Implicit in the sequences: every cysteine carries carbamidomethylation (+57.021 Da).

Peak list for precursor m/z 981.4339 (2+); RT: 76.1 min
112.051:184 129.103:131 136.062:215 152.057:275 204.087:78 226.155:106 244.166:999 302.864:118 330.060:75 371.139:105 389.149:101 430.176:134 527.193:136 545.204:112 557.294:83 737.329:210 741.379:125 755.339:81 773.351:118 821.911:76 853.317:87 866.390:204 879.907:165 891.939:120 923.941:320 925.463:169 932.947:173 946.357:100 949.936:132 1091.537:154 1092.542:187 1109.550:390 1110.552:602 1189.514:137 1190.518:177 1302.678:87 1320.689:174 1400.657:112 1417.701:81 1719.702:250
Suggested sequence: M(ox)GPSSS(ph)PIPSPSPSPTDPK (medium, 65%); else M(ox)GPSSSPIPS(ph)PSPSPTDPK (very low, 15%); else M(ox)GPSS(ph)SPIPSPSPSPTDPK (very low, 10%)
The site of the modification is ambiguous.
From protein: Protein kinase C gamma type (PRKCG, P05129)
Position in protein: 317-335
Observed mass: 1960.853 Da
Ion assignments, assuming the first: 129.103 [y1-H2O] | 226.155 [y2-H2O] | 244.166 [y2] | 371.139 [b4-H2O] | 389.149 [b4] | 545.204 [b6-H3PO4] | 557.294 [y5] | 741.379 [y7] | 755.339 [b8-H3PO4] | 853.317 [b8] | 925.463 [y9] | 1091.537 [y11-H2O] | 1092.542 [y11-H2O isotope] | 1109.550 [y11]

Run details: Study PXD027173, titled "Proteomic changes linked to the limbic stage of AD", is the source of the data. Sample species: Homo sapiens. Sample details: material: brain tissue, entorhinal cortex; clinical group: Alzheimer's disease (Braak stage III-IV); extract: Fe(III)-IMAC phosphopeptide enrichment. The digesting enzyme was trypsin. Instrument: Q Exactive HF (fragmentation by HCD).